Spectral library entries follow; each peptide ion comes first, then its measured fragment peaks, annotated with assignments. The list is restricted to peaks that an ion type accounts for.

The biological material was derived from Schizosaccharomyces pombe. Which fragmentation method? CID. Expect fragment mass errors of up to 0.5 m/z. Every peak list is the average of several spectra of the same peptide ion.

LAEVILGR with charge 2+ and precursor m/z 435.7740
(157.20, 14) a2
(175.20, 13) y1
(185.10, 24) b2
(232.10, 40) y2
(314.20, 17) b3
(345.20, 33) y3
(385.20, 8) a4
(413.20, 45) b4
(426.90, 88) p-H2O++
(458.40, 70) y4
(526.40, 25) b5
(557.30, 38) y5
(639.50, 29) b6
(678.40, 8) b7-H2O
(686.40, 100) y6
ID confidence: 99%

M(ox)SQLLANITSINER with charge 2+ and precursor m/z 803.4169
(418.30, 65) y3
(531.30, 24) y4
(571.40, 17) b5-H2O
(589.30, 22) b5
(618.40, 99) y5
(619.40, 17) y5 13C
(660.50, 18) b6
(719.30, 100) y6
(794.60, 35) p-H2O++
(832.50, 26) y7
(870.40, 22) b8-NH3
(887.30, 42) b8
(946.50, 74) y8
(947.50, 18) y8 13C
(971.60, 23) b9-NH3
(988.60, 37) b9
(1000.50, 16) y9-NH3
(1017.60, 92) y9
(1018.50, 29) y9 13C
(1130.60, 48) y10
(1170.70, 30) b11-H2O
(1188.50, 24) b11
(1243.80, 19) y11
ID confidence: 99%

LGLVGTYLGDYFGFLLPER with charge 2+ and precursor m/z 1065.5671
(401.20, 81) y3
(402.30, 13) y3 13C
(514.30, 70) y4
(627.40, 33) y5
(686.30, 20) b7-H2O
(774.40, 31) y6
(799.30, 27) b8-H2O
(831.30, 48) y7
(856.40, 12) b9-H2O
(978.60, 26) y8
(989.40, 19) b10
(1134.60, 14) b11-H2O
(1141.60, 31) y9
(1256.60, 29) y10
(1281.50, 20) b12-H2O
(1282.50, 11) b12-H2O 13C
(1299.70, 13) b12
(1313.60, 100) y11
(1314.50, 39) y11 13C
(1426.80, 67) y12
(1427.70, 16) y12 13C
(1503.70, 12) b14
(1589.70, 25) y13
(1590.70, 17) y13 13C
(1598.80, 47) b15-H2O
(1599.70, 39) b15-H2O 13C
(1616.70, 40) b15
(1617.80, 19) b15 13C
(1729.80, 87) b16
(1730.90, 53) b16 13C
ID confidence: 99%

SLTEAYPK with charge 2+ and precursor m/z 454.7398
(173.10, 5) a2
(201.20, 4) b2
(354.60, 3) y6++
(407.40, 2) y3
(445.60, 100) p-H2O++
(607.30, 3) y5
(608.40, 1) y5 13C
(708.30, 30) y6
(709.40, 1) y6 13C
ID confidence: 99%

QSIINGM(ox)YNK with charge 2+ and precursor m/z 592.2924
(425.20, 4) b4-NH3
(428.30, 2) y7++
(539.20, 3) b5-NH3
(583.40, 100) p-H2O++
(628.30, 10) y5
(629.40, 2) y5 13C
(725.30, 3) y6-NH3
(726.30, 1) y6-NH3 13C
(742.30, 15) y6
(855.30, 5) y7
ID confidence: 99%

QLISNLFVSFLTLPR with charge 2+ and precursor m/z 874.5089
(272.20, 29) y2
(385.20, 36) y3
(486.20, 40) y4
(599.50, 23) y5
(652.30, 49) b6-NH3
(653.20, 25) b6-NH3 13C
(746.50, 38) y6
(833.50, 86) y7
(834.60, 23) y7 13C
(865.40, 100) p-H2O++
(898.60, 17) b8-NH3
(932.50, 31) y8
(933.50, 14) y8 13C
(1079.60, 59) y9
(1080.70, 24) y9 13C
(1346.70, 18) b12-NH3
(1363.60, 26) b12
(1393.80, 22) y12
(1476.90, 51) b13
(1477.80, 27) b13 13C
ID confidence: 99%